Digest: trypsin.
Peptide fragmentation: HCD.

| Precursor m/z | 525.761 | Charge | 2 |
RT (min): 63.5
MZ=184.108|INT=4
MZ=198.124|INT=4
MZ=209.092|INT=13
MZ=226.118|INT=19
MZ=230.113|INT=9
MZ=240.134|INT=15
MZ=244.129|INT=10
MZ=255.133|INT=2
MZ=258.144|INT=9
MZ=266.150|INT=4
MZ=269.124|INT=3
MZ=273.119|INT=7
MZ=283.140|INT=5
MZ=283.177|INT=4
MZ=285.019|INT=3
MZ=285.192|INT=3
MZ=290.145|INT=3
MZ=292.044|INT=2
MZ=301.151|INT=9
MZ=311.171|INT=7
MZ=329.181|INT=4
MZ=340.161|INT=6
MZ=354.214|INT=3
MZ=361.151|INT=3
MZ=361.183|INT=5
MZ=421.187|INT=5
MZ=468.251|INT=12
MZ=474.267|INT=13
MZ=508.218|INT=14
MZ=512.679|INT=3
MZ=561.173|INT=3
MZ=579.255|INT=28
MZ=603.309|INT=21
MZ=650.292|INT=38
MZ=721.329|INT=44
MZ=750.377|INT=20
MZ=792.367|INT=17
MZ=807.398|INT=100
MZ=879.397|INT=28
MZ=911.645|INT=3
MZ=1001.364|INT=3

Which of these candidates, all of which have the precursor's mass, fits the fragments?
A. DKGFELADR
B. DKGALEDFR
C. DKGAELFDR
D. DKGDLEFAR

A (DKGFELADR). Matched b and y ions by option: 9 for A, 5 for B, 6 for C and 5 for D.

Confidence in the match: 0.90
Fragment ions: 226.118 -> b2-H2O; 244.129 -> b2; 273.119 -> y2-NH3; 283.140 -> b3-H2O; 290.145 -> y2; 301.151 -> b3; 361.183 -> y3; 468.251 -> y8^2+; 474.267 -> y4; 603.309 -> y5; 750.377 -> y6; 807.398 -> y7
Further peaks fit a co-eluting peptide: GLSAAAASMDR [z=2] - 258.144 -> b3; 329.181 -> b4; 421.187 -> y3; 508.218 -> y4; 579.255 -> y5; 650.292 -> y6; 721.329 -> y7; 792.367 -> y8; 879.397 -> y9